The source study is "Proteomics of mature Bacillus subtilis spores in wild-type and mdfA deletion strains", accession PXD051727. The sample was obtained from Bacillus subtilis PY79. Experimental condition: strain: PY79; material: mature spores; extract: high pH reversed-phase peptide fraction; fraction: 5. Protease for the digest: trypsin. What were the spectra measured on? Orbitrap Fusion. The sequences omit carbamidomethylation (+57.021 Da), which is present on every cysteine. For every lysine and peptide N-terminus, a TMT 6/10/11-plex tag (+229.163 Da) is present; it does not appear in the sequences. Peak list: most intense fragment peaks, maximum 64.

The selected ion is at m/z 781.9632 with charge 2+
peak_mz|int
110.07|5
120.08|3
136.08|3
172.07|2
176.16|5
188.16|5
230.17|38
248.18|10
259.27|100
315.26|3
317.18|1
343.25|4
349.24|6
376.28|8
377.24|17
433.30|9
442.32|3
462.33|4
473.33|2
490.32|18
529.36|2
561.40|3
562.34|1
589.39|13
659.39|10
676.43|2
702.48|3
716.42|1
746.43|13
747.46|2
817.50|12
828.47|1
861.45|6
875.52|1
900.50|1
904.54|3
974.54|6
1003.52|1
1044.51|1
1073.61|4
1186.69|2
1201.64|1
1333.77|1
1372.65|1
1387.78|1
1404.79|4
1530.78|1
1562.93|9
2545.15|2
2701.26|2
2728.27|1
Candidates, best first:
1. FLVIDSPEGK	0.99
Calculated mass: 1561.9121 Da
Mass error: -0.2 ppm
Protein's organism: Bacillus subtilis
Order not fixed by the main ion series: none
Marked peaks:
whole tag	230.17
b2	490.32
b1	377.24
b3	589.39
y5	746.43
b5	817.50
y4	659.39
y2	433.30
prec	1562.93
y1	376.28
a1	349.24
y6	861.45
y7	974.54
a2	462.33
y8	1073.61
b4	702.48
immonium F	120.08
b6	904.54
a3	561.40
y9	1186.69
y3	562.34